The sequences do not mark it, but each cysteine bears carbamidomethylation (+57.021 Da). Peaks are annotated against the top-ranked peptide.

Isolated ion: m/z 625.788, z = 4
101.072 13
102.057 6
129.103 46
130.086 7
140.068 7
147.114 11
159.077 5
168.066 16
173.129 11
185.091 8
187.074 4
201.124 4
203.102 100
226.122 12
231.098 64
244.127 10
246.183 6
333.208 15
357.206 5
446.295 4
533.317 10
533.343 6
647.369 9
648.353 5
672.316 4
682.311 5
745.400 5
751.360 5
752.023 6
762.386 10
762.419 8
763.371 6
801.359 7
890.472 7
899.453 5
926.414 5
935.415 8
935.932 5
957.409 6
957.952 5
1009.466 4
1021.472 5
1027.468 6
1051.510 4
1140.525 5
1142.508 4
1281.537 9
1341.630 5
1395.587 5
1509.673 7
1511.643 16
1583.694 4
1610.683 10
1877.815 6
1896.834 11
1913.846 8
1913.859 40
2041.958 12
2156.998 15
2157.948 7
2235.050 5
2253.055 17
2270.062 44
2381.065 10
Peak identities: 147.11 y1 +K; 246.18 y2 +V; 333.21 y3 +S; 446.30 y4 +I; 647.37 y6 +NS; 762.39 y7 +D; 890.47 y8 +Q; 1142.51 y10 +D[Cation:K]V; 801.36 y14++; 1913.86 y17 +PSQ; 2041.96 y18 +K; 1021.47 y18++; 2157.00 y19 +D; 2270.06 y20 +I; 231.10 b2 +TE; 899.45 b8; 1511.64 b13; 1610.68 b14 +V; 129.10 y1-H2O; 130.09 y1-NH3; 1583.69 y14-H2O; 1896.83 y17-NH3; 2253.06 y20-NH3; 2381.07 y21-H2O; 1140.53 b10-H2O; 1341.63 b12-NH3; 203.10 a2; 173.13 internal VT-CO; 185.09 internal PS; 201.12 internal VT; 244.13 internal DK; 101.07 imm Q
Suggested sequence: TEIDKPSQMQVTDVQDNSISVK + a potassium ion in place of a proton (+37.956 Da) (site open)
Confidence: high, 90%
Observed mass: 2499.123 Da

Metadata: Species in the dataset: Pan troglodytes and Pongo pygmaeus. Conditions of this sample: material: seminal plasma. Cleavage enzyme: trypsin. The peptides were measured on Orbitrap Fusion.